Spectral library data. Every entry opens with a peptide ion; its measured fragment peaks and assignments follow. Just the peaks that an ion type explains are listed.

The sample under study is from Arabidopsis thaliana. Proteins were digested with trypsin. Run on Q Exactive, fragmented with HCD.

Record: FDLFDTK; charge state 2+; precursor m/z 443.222
120.08;100 "immonium F"
129.10;7 "y1-H2O+"
147.11;7 "y1+"
230.15;5 "y2-H2O+"
235.11;9 "a2+"
248.16;23 "y2+"
263.10;9 "b2+"
363.19;8 "y3+"
623.34;7 "y5+"
738.37;6 "y6+"
Certainty: 99%